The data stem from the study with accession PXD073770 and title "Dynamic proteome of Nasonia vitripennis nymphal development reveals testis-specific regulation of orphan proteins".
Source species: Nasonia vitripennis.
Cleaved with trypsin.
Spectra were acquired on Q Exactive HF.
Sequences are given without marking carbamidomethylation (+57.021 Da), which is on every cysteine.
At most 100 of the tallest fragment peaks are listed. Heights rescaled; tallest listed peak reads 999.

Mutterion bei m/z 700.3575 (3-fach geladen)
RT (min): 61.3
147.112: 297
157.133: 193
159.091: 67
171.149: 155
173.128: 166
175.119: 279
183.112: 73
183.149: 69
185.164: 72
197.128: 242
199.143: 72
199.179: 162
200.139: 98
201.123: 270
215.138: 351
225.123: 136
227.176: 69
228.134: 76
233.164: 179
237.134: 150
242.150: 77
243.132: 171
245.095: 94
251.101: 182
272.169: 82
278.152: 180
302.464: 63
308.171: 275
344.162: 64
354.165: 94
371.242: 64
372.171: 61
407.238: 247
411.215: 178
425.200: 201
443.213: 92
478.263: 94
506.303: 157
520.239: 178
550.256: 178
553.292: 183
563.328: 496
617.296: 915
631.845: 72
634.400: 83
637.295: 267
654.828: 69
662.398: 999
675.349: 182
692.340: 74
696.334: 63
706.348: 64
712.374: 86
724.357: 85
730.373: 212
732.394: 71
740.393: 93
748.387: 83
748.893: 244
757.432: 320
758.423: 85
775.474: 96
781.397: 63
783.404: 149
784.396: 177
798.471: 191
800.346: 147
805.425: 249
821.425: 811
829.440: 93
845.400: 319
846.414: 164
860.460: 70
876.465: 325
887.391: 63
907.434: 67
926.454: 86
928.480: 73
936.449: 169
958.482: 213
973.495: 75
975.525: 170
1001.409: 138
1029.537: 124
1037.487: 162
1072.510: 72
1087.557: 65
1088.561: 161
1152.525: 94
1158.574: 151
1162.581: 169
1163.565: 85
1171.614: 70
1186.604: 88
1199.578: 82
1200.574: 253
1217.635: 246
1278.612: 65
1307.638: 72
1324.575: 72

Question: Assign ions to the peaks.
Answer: 662.398: b7, 821.425: y7, 563.328: b6, 147.112: y1, 308.171: b3, 407.238: b4, 278.152: y2, 411.215: y7++, 936.449: y8, 1037.487: y9, 506.303: b5, 237.134: b2, 775.474: b8, 1152.525: y10, 478.263: y4, 634.400: a7, 973.495: y9-CH4SO, 1324.575: y12, 1278.612: b13, 344.162: PM(+15.99)V internal

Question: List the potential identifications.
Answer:
* VHAVVGVLGDDTDPM(+15.99)VTVMK (0.98)
Probably mixed in: LLKDDFLQQNSYSPYDR/3 at m/z 701.35, with 175.119: y1, 227.176: b2, 550.256: y4, 637.295: y5, 732.394: b6, 887.391: y7